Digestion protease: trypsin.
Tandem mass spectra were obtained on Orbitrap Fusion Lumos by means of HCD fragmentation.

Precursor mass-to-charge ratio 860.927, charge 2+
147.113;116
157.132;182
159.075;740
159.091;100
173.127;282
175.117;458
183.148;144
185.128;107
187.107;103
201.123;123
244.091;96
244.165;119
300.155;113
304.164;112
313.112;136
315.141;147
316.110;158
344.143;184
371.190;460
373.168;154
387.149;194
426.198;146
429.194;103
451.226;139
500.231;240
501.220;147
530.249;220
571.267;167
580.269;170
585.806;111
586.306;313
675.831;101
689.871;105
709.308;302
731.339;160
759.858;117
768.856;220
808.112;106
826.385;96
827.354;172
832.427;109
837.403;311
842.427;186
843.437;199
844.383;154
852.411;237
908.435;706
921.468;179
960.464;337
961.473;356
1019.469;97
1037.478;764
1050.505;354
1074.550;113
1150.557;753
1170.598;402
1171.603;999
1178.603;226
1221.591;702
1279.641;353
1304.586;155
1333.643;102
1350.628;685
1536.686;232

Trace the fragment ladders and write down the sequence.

The neutral mass is 1719.839 Da for the 2+ precursor at m/z 860.927.

y ladder from the C-terminus, baseline water + proton = 19.018:
y1 175.117: +156.099 = R
y3 451.226: +276.109 = a gap that could be E + F
y4 580.269: +129.043 = E
y5 709.308: +129.039 = E
y6 837.403: +128.095 = K
y7 908.435: +71.032 = A
y8 1037.478: +129.043 = E
y9 1150.557: +113.079 = L/I
y10 1221.591: +71.034 = A
y11 1350.628: +129.037 = E
y12 1536.686: +186.058 = E(+57.02)
Delta mass, final y ion to intact peptide (MH+): 184.16 = a gap, left open

The b-ion series, read from the N-terminus, with a start of 1.007 (one proton):
b2 185.128: +184.121 = a gap that could be A + L/I
b3 371.190: +186.062 = E(+57.02)
b4 500.231: +129.041 = E
b5 571.267: +71.036 = A

Partial sequence: <gap 184.121>E[Carbamidomethyl]EALEAKEE<gap 276.109>R. L stands for leucine or isoleucine, which have the same mass.

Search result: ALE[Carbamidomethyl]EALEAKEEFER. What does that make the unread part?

AL weighs 184.121, for the gap of 184.121.
FE weighs 276.111, for the gap of 276.109.
Whole peptide: calculated 1719.832 Da, measured 1719.839.

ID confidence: highly likely, 90%
Fragment ions: 1037.478: y8 | 1150.557: y9 | 908.435: y7 | 1221.591: y10 | 1350.628: y11 | 371.190: b3 | 175.117: y1 | 837.403: y6 | 709.308: y5 | 500.231: b4 | 852.411: prec-NH3(2+) | 1536.686: y12 | 768.856: y12(2+) | 387.149: int E[Carbamidomethyl]EA | 157.132: a2 | 580.269: y4 | 571.267: b5 | 316.110: int E[Carbamidomethyl]E | 451.226: y3 | 759.858: y12-H2O(2+) | 300.155: int LE[Carbamidomethyl] | 185.128: b2 | 429.194: int LE[Carbamidomethyl]E | 675.831: y11(2+) | 1019.469: y8-H2O